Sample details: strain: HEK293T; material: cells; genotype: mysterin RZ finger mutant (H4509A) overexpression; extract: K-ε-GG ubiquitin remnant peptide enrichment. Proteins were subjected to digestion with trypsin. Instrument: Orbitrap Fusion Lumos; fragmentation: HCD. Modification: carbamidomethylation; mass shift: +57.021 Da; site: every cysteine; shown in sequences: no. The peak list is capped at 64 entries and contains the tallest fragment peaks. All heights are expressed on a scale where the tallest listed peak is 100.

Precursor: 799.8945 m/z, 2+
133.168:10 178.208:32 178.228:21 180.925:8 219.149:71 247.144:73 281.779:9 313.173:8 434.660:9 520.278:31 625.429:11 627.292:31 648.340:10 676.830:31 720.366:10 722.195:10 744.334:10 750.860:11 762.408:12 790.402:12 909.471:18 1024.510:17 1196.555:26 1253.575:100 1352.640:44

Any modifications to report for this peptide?
Yes. The peptide carries the following: a diglycine remnant of ubiquitin on K9.

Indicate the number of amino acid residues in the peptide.
Residues: 14.

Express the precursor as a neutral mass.
It comes to 1597.774 Da, via (m/z − 1.00728) × 2.

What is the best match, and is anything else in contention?
1) VFVGGDDFK[+114.0429]SGQTK	fairly confident, 95%

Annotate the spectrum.
ion	m/z
a2	219.149
b2	247.144
y5	520.278
y11²⁺	627.292
y12²⁺	676.830
y6	762.408
y7	909.471
y8	1024.510
y10	1196.555
y11	1253.575
y12	1352.640

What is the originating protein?
Inositol-3-phosphate synthase 1 (ISYNA1, Q9NPH2), residues 297 to 310.